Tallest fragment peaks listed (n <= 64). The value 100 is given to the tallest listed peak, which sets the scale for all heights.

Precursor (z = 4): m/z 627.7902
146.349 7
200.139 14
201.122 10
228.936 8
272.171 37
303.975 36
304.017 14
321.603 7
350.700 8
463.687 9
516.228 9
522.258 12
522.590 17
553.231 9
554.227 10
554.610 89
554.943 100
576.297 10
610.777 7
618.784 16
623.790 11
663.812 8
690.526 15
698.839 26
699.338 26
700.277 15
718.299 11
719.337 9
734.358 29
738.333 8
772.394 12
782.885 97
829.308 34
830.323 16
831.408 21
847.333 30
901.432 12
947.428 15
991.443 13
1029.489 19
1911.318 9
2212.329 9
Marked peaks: 350.700 (y6^2), 576.297 (y10^2), 698.839 (y13^2), 734.358 (y14^2), 782.885 (y15^2), 522.258 (y15^3), 831.408 (y16^2), 554.610 (y16^3), 718.299 (b6), 847.333 (b7), 700.277 (b6-H2O), 829.308 (b7-H2O), 463.687 (b8-H2O^2), 516.228 (KEEE internal), 522.590 (y15^3 iso1), 554.943 (y16^3 iso1), 699.338 (y13^2 iso1)
First choice: ESDKEEEPPAASSHGQEWRPGGK [high]
PTMs: none
Calculated monoisotopic mass: 2507.1313 Da
Explained intensity: 62%
Bond coverage: 7 of 22
Source protein: Seipin (BSCL2, A0A3Q1NNA0)
Residues: 24-46
Precursor neutral mass: 2507.132 Da

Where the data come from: Sample species: Bos taurus. Recorded for this sample: material: hypothalamic arcuate nucleus. Proteins were cut into peptides with trypsin. MS instrument: Q Exactive HF | fragmentation: HCD.